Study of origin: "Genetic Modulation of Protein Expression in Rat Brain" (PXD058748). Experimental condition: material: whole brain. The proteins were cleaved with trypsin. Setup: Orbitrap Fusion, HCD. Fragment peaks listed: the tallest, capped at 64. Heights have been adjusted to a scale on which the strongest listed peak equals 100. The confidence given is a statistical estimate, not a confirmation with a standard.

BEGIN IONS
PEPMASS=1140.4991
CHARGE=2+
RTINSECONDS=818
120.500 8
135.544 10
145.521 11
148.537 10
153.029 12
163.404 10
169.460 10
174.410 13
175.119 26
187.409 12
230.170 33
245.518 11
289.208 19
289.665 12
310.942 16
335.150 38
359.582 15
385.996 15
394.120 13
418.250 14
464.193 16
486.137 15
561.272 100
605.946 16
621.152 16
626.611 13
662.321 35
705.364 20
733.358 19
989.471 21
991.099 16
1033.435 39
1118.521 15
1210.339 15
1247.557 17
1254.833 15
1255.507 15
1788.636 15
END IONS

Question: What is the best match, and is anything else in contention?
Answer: (+229.16)-SEDTAQQEEPSQQEEC(+57.02)R
Confidence: very high

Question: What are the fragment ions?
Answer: {"561.272": "b3+", "1033.435": "y8+", "335.150": "y2+", "662.321": "b4+", "230.170": "tag ion", "175.119": "y1+", "989.471": "b7+", "705.364": "a5+", "289.208": "a1+", "733.358": "b5+", "1247.557": "b9+", "464.193": "y3+", "1118.521": "b8+", "418.250": "a2+"}

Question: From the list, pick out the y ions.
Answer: y1, y2, y3 and y8.

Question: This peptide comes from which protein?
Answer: Zinc finger and SCAN domain containing 18 (Zscan18, D3ZCL4), residues 25 to 41.